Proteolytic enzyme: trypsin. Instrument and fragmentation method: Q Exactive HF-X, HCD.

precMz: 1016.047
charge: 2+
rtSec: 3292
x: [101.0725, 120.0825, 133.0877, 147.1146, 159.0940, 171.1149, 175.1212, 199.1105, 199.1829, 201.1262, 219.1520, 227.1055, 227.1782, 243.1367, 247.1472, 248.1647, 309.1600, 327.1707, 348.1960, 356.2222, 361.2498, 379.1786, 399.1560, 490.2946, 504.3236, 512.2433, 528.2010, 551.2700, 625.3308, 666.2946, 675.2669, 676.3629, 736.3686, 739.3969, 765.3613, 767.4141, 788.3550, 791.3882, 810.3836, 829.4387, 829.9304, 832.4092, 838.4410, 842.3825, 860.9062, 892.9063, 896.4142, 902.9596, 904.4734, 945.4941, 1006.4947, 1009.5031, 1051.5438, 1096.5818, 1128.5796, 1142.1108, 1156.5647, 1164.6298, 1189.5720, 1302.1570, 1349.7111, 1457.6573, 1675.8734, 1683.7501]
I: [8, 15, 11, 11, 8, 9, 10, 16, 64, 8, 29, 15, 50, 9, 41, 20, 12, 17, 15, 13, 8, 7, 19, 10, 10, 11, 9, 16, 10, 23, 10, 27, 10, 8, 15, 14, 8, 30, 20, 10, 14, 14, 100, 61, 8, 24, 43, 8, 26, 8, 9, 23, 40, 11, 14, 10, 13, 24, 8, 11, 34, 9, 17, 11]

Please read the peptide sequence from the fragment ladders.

The precursor appears at m/z 1016.047 with charge 2+; its neutral mass is 2030.079 Da.

Series: y; read from: C-terminus; start: water plus a proton (19.018):
y1 147.1146: +128.0968 = K
y2 248.1647: +101.0501 = T
y3 361.2498: +113.0851 = L/I
y4 490.2946: +129.0448 = E
y? 676.3629: +186.0683 = perhaps W, or A + D, or E + G (order unknown)
y? 791.3882: +115.0253 = D
y? 904.4734: +113.0852 = L/I
y? 1051.5438: +147.0704 = F
y? 1164.6298: +113.0860 = L/I
y? 1349.7111: +185.0813 = perhaps A + N, or G + Q (order unknown)
y? 1675.8734: +326.1623 = an open gap
The last y ion falls 355.21 short of MH+, which corresponds to an open gap

b ions in order from the N-terminus, measured from a proton (1.007):
b2 227.1782: +226.1709 = maybe L/I + L/I
b3 356.2222: +129.0440 = E

Together the steps give <gap 226.1709>E<gap 326.1623><gap 185.0813>LFLD<gap 186.0683>ELTK, with each open stretch written as its mass. Mass does not tell L from I, so L stands for either.

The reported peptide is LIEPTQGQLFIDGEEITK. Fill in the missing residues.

226.1709 = LI (calculated 226.168)
326.1623 = PTQ (calculated 326.159)
185.0813 = GQ (calculated 185.080)
186.0683 = GE (calculated 186.064)
Calculated mass 2030.057 Da; observed 2030.079 Da.

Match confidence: 99%
Peak annotations: 838.4410 -> y15++; 199.1829 -> a2+; 227.1782 -> b2+; 1051.5438 -> y9+; 1349.7111 -> y12+; 791.3882 -> y7+; 676.3629 -> y6+; 904.4734 -> y8+; 1164.6298 -> y10+; 248.1647 -> y2+; 327.1707 -> internal-PTQ; 1675.8734 -> y15+; 199.1105 -> internal-PT; 227.1055 -> internal-EP; 120.0825 -> imm F; 829.9304 -> y15-NH3++; 356.2222 -> b3+; 309.1600 -> internal-PTQ-H2O; 147.1146 -> y1+; 490.2946 -> y4+; 829.4387 -> y15-H2O++; 243.1367 -> internal-IE; 171.1149 -> internal-PT-CO; 361.2498 -> y3+; 902.9596 -> y16++; 101.0725 -> imm Q
Further peaks fit a co-eluting peptide: FVTPEGDEFIMVDTAGM[Oxidation]R, charge 2, m/z 1015.98; its peaks: 175.1212 -> y1+; 247.1472 -> b2+; 348.1960 -> b3+; 379.1786 -> y3+; 551.2700 -> y5+; 666.2946 -> y6+; 765.3613 -> y7+; 1156.5647 -> y10+; 1457.6573 -> y13+; 1683.7501 -> y15+